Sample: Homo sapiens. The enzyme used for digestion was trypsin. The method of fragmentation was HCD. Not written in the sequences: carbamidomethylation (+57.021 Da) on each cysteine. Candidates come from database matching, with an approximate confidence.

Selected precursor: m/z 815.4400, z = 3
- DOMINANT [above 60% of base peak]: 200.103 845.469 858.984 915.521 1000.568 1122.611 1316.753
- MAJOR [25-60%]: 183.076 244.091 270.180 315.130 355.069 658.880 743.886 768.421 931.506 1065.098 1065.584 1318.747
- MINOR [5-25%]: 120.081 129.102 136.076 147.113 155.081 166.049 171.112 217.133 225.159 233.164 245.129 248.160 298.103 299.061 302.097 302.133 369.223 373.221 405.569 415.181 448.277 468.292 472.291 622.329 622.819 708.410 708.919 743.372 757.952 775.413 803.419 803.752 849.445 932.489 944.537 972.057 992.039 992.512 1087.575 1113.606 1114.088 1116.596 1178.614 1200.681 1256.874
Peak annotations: 147.113 = y1 +K, 248.160 = y2 +T, 448.277 = y4 +TV, 845.469 = y8, 944.537 = y9 +V, 1316.753 = y12 +PFK, 658.880 = y12²⁺, 708.410 = y13²⁺ +V, 757.952 = y14²⁺ +V, 858.984 = y16²⁺ +SD, 915.521 = y17²⁺ +L, 972.057 = y18²⁺ +L, 1000.568 = y19²⁺ +G, 1065.098 = y20²⁺ +E, 1122.611 = y21²⁺ +D, 200.103 = b2 +AQ, 315.130 = b3 +D, 129.102 = y1-H2O, 1113.606 = y21-H2O²⁺, 1114.088 = y21-NH3²⁺, 183.076 = b2-NH3, 298.103 = b3-NH3, 932.489 = b18-NH3²⁺, 155.081 = int(PG), 171.112 = int(GL), 217.133 = int(PF-CO), 244.091 = int(QD), 245.129 = int(PF), 302.097 = int(DEG), 302.133 = int(SDV), 373.221 = int(PFK), 415.181 = int(DEGL), 472.291 = int(VPFK), 120.081 = immonium F
Top candidate: AQDEGLLSDVVPFKVPGKDTVTK isolated at M+1 (high, 90%)
Bond coverage: 14 of 22
Protein match: Trifunctional enzyme subunit beta, mitochondrial (HADHB, P55084)
Residues: 255-277
Measured neutral mass: 2443.298 Da (M+1 peak)
Stretches of unproven order: A1-Q2, S8-D9, P12-K14, P16-D19, T20-V21